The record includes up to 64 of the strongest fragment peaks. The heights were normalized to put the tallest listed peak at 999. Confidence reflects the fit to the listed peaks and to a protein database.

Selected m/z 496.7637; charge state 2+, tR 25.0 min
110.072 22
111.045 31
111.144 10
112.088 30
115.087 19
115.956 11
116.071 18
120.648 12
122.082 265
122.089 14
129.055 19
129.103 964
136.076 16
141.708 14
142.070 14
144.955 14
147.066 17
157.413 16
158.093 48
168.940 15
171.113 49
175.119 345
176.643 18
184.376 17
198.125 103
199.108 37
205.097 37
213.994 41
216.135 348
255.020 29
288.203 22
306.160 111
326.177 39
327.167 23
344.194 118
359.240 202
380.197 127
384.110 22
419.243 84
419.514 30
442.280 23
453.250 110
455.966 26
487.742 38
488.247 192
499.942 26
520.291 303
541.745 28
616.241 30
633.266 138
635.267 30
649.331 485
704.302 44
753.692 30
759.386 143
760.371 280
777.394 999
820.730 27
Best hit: SKQETIMR, probability 0.99
Modified residues: none
Molecular formula: C40H73N13O14S
Precursor error: +0.8 ppm
Explained intensity: 61%
From protein: Transcriptional repressor p66-beta (GATAD2B, Q8WXI9)
Protein positions: 497-504
Species: Homo sapiens
Precursor neutral mass: 991.513 Da
Order not fixed by the main ion series: none
Fragment ions: {"112.088": "immonium R-NH3", "158.093": "y1-NH3", "175.119": "y1", "198.125": "b2-H2O", "199.108": "b2-NH3", "216.135": "b2", "306.160": "y2", "327.167": "b3-NH3", "344.194": "b3", "380.197": "y6-H2O++", "419.243": "y3", "453.250": "y7++", "488.247": "precursor-NH3++", "520.291": "y4", "649.331": "y5", "759.386": "y6-H2O", "760.371": "y6-NH3", "777.394": "y6"}

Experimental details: Species sampled: Homo sapiens. Precursor fragmentation: HCD.